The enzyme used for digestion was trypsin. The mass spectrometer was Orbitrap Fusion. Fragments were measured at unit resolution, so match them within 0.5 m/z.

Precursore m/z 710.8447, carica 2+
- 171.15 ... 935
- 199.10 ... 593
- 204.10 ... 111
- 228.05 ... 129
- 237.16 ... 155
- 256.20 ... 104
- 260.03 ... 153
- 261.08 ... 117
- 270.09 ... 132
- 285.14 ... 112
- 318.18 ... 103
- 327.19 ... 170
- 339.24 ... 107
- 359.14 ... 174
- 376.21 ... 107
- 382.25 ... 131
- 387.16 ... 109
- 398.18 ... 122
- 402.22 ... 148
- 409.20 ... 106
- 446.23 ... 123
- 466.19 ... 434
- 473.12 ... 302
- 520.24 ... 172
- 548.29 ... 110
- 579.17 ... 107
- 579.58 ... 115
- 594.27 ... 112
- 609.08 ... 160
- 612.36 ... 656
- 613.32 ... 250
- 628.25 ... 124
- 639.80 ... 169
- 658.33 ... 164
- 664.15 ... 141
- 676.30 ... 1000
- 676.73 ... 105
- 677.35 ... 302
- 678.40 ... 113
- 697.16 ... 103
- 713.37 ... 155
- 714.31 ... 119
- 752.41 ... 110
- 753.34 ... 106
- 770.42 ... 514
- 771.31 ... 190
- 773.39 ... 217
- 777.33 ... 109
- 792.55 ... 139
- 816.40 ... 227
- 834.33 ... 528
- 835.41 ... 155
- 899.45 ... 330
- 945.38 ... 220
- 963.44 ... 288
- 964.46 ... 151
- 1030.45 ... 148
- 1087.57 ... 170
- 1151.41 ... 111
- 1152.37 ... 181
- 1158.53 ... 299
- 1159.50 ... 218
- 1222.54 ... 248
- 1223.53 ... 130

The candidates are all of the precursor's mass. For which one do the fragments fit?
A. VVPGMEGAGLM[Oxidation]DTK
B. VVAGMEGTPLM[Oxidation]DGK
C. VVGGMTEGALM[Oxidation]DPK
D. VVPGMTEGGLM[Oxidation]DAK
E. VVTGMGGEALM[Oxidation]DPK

(B)

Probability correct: 99%
Fragment annotation:
676.30 y6
171.15 a2
199.10 b2
834.33 y8
466.19 y4
963.44 y9
1222.54 y12
816.40 y8-18
945.38 y9-18
327.19 b4
658.33 y6-18
835.41 y8 M+1
964.46 y9 M+1
270.09 b3
1223.53 y12 M+1
1151.41 y11
204.10 y2
777.33 y7
579.17 y5